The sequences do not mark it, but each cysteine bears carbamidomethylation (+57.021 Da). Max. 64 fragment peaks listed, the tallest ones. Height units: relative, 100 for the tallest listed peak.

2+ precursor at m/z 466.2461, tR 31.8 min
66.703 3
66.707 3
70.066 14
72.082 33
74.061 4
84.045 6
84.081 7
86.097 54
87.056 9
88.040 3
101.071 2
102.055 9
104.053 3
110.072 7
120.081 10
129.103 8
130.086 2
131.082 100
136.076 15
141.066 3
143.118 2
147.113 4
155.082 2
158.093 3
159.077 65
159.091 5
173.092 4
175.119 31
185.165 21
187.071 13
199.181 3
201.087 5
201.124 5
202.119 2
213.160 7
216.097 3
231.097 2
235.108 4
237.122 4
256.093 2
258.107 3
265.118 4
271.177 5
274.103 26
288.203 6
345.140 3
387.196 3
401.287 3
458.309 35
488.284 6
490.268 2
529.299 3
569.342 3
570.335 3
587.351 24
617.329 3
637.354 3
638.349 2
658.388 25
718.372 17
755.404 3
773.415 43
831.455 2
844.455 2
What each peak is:
  84.05 imm. E-H2O
  86.10 imm. L/I
  88.04 imm. D
  102.06 imm. E
  131.08 a2+
  141.07 b2-H2O+
  158.09 y1-NH3+
  159.08 b2+
  173.09 int AE-CO
  175.12 y1+
  187.07 int AD
  201.09 int AE
  256.09 b3-H2O+
  258.11 int ADA
  271.18 y2-NH3+
  274.10 b3+
  288.20 y2+
  345.14 b4+
  401.29 y3+
  458.31 y4+
  569.34 y5-H2O+
  587.35 y5+
  658.39 y6+
  755.40 y7-H2O+
  773.42 y7+
  844.46 y8+
Match: SADAEGLLR, firm, 99%
Elemental formula: C38H66N12O15 | Error: +0.6 ppm | Backbone bonds with an ion: 8 of 8 | From protein: Adventurous gliding motility protein AgmK (agmK, Q1D2V1) | Residues: 622-630 | Neutral mass: 930.478 Da | Order not shown by the fragments: none

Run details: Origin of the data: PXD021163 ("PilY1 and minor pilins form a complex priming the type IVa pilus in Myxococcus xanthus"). Sample origin: Myxococcus xanthus DK 1622. Enzyme used for proteolysis: trypsin. MS instrument: Q Exactive.